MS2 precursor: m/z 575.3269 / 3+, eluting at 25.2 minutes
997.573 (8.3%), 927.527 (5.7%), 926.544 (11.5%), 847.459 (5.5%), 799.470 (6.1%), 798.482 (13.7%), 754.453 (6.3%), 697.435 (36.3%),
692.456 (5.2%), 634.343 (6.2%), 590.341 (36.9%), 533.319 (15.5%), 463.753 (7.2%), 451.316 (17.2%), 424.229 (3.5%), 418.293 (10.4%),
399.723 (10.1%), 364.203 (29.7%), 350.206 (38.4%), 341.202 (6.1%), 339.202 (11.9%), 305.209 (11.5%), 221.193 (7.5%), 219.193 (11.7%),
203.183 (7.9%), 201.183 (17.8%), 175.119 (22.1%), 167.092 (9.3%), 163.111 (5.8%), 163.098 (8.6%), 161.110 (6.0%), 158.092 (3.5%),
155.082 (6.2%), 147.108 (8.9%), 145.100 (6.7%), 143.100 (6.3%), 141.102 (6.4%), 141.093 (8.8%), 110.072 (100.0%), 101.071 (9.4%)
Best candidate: [+304.2054]-IDGHAQTPLQIAR
Match confidence: 99%
Molecular formula: C68[13C]7H126N23[15N]O22; Calculated mass: 1722.9684 Da; Matched intensity: 61%; Cleavages seen: 8 of 12; Precursor neutral mass: 1722.959 Da
Peaks accounted for:
immonium Q 101.071
immonium H 110.072
y1-NH3 158.092
y1 175.119
intact tag 305.209
internal PLQ 339.202
b4++ 364.203
b5++ 399.723
b1 418.293
b6++ 463.753
b2 533.319
b3 590.341
y6 697.435
y7 798.482
y8 926.544
y9 997.573

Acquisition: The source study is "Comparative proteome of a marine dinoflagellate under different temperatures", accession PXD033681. The sample was obtained from Prorocentrum donghaiense. The study asks how temperature changes the proteome of the marine dinoflagellate Prorocentrum donghaiense. Cultures were acclimated semi-continuously at 19, 22, 25 and 28 °C, and two biological replicates per temperature were combined in one iTRAQ 8-plex set that was fractionated before LC-MS/MS. Experimental condition: material: cells; medium: K medium in filtered seawater (30 psu); itraq mix: 19, 22, 25 and 28 °C, two biological replicates each. Protease: trypsin. MS/MS on Q Exactive, fragmentation by HCD.